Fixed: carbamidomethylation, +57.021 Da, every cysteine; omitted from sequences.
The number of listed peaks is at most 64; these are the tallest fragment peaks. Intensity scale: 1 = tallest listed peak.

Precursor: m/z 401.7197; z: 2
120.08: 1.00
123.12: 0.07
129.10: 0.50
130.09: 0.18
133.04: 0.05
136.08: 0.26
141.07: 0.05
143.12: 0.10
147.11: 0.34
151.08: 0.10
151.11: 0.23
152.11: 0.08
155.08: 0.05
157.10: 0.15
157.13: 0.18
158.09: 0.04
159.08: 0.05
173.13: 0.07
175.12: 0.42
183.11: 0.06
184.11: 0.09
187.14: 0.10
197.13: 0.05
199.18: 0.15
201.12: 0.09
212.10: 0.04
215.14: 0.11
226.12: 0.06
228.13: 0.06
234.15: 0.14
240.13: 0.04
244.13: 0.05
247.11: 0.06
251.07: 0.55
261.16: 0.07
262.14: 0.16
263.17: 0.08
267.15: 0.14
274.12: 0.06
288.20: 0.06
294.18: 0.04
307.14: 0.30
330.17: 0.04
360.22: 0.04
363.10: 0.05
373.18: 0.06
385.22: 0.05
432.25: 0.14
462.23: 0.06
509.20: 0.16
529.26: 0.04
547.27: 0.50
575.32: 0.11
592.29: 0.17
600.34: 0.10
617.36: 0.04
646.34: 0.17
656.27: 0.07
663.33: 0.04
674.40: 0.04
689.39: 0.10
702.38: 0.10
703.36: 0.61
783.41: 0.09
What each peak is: y1 147.11, y2 262.14, y4 432.25, y5 547.27, y6 646.34, y7 703.36, b2 157.10, y1-17 130.09, y2-18 244.13, y5-18 529.26, a2 129.10
Potential peptides:
1. VGVN[Deamidated]GLDK (very strong)
Modifications: deamidation on N4; Chemical formula: C34H59N9O13; Calculated monoisotopic mass: 801.4232 Da; Intensity explained: 31%; Protein: Osteoclast-stimulating factor 1 (OSTF1, Q92882); Location: 97-104; Species: Homo sapiens; Measured neutral mass: 801.425 Da; Order not fixed by the main ion series: G5-L6

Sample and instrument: The sample under study is from Homo sapiens. Recorded for this sample: material: laser-microdissected glomeruli (FFPE kidney biopsy). enzyme=trypsin.